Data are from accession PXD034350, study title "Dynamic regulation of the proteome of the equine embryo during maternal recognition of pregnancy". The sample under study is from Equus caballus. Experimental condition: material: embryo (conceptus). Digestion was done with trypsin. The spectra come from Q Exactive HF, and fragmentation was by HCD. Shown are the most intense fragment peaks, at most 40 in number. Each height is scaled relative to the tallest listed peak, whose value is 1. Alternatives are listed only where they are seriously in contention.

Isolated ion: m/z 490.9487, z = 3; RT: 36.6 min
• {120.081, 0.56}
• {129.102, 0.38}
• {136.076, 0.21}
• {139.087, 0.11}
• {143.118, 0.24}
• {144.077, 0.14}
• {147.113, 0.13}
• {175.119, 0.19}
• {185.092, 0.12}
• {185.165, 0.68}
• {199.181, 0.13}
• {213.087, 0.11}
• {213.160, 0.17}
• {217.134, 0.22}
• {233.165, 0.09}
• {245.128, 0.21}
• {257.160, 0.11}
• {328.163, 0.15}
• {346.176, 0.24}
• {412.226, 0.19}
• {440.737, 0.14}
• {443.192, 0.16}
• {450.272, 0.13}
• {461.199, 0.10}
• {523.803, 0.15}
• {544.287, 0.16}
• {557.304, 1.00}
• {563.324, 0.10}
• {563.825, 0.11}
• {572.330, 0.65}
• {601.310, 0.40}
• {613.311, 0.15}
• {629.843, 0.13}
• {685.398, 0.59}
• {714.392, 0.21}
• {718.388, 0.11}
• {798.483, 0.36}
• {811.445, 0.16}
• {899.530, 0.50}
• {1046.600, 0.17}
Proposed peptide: VLDPFTIKPLD(cam)R, moderate, 70%
Precursor neutral mass: 1469.824 Da
Peak annotations:
175.119  y1
557.304  y4
685.398  y5
798.483  y6
899.530  y7
450.272  y7^2
1046.600  y8
523.803  y8^2
572.330  y9^2
629.843  y10^2
213.160  b2
563.324  y9-H2O^2
185.165  a2
185.092  DP-CO internal
213.087  DP internal
217.134  PF-CO internal
245.128  PF internal
328.163  PFT-H2O internal
346.176  PFT internal
120.081  immonium F
563.825  y9-H2O^2 isotope